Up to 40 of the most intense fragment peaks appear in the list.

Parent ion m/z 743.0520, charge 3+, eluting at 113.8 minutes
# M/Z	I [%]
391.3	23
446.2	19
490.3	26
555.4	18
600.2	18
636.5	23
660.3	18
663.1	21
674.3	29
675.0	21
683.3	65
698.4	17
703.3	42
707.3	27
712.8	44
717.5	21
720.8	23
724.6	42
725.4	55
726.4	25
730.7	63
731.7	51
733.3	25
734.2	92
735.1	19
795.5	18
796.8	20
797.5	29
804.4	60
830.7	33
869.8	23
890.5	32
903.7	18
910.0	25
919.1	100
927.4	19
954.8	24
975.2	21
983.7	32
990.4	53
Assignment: WTPHLIDFGLGSVSNLVEDK
Posterior probability: 90%
Mods: none
Error: +0.9 ppm
Bonds covered: 9 of 19
Protein match: EKC/KEOPS complex subunit BUD32 (BUD32, P53323)
Residues: 176-195
Order not fixed by the main ion series: W1-L5, I6-D7, F8-G11, N15-L16, D19-K20
Explained peaks: 919.1 [b17^2+], 683.3 [y13^2+], 804.4 [y7], 990.4 [y9], 712.8 [b13^2+], 983.7 [b18^2+], 490.3 [y4], 910.0 [b17-H2O^2+], 869.8 [b16^2+], 391.3 [y3], 717.5 [y6], 663.1 [b12^2+], 796.8 [y15^2+], 903.7 [y8]

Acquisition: The material is from Saccharomyces cerevisiae. Sample details: run type: fraction series; material: mother cells; time: one synchronized cell cycle from virgin G1 cells; fraction: 5. Proteins were subjected to digestion with trypsin. Mass spectrometer: LTQ Orbitrap. The fragment scans are low resolution (about ±0.5 m/z).